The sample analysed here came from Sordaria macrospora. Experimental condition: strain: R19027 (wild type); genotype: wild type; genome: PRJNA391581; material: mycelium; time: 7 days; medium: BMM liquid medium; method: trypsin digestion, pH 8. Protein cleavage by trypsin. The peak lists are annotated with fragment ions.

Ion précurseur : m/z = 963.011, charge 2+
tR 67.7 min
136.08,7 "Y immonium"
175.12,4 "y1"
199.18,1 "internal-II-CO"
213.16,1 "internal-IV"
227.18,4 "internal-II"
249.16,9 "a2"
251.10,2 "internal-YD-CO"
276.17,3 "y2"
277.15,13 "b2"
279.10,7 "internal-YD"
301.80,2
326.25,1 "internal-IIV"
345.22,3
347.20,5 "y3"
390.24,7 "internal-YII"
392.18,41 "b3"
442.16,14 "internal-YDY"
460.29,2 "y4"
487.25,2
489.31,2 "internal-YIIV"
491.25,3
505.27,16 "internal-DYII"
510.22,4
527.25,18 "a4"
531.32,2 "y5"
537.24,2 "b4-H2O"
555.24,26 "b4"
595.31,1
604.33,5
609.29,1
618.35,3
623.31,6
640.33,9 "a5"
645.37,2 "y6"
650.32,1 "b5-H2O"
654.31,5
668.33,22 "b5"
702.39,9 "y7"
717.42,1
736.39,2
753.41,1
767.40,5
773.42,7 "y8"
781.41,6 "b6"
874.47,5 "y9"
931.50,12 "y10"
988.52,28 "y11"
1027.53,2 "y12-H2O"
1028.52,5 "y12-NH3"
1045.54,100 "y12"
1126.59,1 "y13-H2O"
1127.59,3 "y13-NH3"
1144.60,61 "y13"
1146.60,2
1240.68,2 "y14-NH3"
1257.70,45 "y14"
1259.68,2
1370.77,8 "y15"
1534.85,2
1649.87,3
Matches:
* IYDYIIVGGGTAGNALATR (99%)
Calculated mass: 1924.0054 Da
Bond coverage: 17 of 18
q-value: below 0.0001
Protein: Glucose-methanol-choline oxidoreductase N-terminal domain-containing protein (SMACR_00180, A0A8S9A8V0)
Location: 29-47
Organism: Sordaria macrospora
Precursor neutral mass: 1924.007 Da
Residues the ladder does not order: I1-Y2